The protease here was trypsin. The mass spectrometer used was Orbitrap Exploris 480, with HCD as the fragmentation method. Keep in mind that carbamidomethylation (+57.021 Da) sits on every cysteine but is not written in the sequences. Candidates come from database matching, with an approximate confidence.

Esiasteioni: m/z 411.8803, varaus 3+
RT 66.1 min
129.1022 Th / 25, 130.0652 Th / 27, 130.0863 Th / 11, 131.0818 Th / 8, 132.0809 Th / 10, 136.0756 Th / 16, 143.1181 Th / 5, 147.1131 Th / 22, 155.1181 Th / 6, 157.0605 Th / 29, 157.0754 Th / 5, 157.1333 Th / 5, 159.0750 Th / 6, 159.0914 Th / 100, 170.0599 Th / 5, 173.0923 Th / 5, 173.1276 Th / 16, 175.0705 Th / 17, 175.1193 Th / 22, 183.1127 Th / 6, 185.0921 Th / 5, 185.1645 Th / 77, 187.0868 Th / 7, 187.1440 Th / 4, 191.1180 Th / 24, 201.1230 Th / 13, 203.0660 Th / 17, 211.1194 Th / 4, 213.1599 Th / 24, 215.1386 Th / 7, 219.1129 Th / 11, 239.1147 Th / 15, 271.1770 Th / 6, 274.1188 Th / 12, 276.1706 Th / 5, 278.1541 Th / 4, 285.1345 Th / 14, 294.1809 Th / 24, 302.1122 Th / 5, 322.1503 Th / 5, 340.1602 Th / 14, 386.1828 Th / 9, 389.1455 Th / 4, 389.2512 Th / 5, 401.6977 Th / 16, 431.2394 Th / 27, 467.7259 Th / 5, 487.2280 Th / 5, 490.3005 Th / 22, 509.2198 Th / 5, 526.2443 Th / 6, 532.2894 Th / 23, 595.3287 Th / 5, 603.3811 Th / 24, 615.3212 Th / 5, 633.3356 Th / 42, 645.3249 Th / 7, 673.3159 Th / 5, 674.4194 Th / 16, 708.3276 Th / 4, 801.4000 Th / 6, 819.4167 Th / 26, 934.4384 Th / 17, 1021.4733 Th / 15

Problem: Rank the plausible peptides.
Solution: VLSDWTTHFK
Posterior probability: 0.99
Next best: none

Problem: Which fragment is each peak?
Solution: 159.0914 -> Imm-W | 185.1645 -> a2 | 633.3356 -> y5 | 431.2394 -> y3 | 819.4167 -> y6 | 129.1022 -> y1-H2O | 294.1809 -> y2 | 213.1599 -> b2 | 532.2894 -> y4 | 147.1131 -> y1 | 175.0705 -> internal-SD-CO | 934.4384 -> y7 | 203.0660 -> internal-SD | 173.1276 -> internal-LS-CO | 401.6977 -> y6-NH3++ | 1021.4733 -> y8 | 239.1147 -> internal-TH | 285.1345 -> internal-HF | 340.1602 -> internal-TTH | 201.1230 -> internal-LS | 274.1188 -> internal-DW-CO | 130.0863 -> y1-NH3 | 386.1828 -> internal-THF | 183.1127 -> internal-LS-H2O | 526.2443 -> internal-WTTH | 801.4000 -> y6-H2O | 487.2280 -> internal-TTHF | 467.7259 -> y7++ | 302.1122 -> internal-DW | 276.1706 -> y2-H2O | 322.1503 -> internal-TTH-H2O | 615.3212 -> y5-H2O | 211.1194 -> internal-TH-CO | 389.1455 -> internal-SDW
Likely co-fragmented peptide: FAITTLR (2+), giving 175.1193 -> y1 | 219.1129 -> b2 | 389.2512 -> y3 | 490.3005 -> y4 | 603.3811 -> y5 | 674.4194 -> y6